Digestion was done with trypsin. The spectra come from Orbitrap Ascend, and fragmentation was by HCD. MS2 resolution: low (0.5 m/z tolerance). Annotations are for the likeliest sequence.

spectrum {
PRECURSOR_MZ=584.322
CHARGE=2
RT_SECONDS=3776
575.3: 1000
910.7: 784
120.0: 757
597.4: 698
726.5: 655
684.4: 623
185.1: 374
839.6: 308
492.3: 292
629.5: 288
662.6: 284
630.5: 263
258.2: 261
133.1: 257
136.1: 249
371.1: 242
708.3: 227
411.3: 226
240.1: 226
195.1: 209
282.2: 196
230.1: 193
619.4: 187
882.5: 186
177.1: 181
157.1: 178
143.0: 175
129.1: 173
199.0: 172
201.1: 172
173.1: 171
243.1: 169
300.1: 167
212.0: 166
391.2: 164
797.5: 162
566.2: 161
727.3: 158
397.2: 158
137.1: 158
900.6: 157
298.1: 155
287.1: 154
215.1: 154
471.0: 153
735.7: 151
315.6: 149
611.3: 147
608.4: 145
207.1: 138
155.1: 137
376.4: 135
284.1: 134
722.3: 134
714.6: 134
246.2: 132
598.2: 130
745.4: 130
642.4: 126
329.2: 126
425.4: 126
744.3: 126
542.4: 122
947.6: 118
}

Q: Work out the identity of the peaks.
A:
y1 185.1
a2 230.1
b2-H2O 240.1
b2 258.2
y2 298.1
b3 329.2
y3 411.3
precursor-H2O^2 575.3
y4 597.4
y4 isotope 598.2
y5 726.5
y6 839.6
y7 910.7

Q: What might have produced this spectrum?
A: QEALEWLIR(+10.01), 99%

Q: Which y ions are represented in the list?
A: y1, y2, y3, y4, y5, y6 and y7.

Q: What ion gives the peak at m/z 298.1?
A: That peak, m/z 298.1, is y2: the last 2 residues (IR), charge 1+.

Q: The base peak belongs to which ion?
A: That's precursor-H2O^2 at m/z 575.3, in other words the whole peptide after loss of water.

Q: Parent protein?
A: Xaa-Pro aminopeptidase 1 (XPNPEP1, Q9NQW7), residues 606 to 614.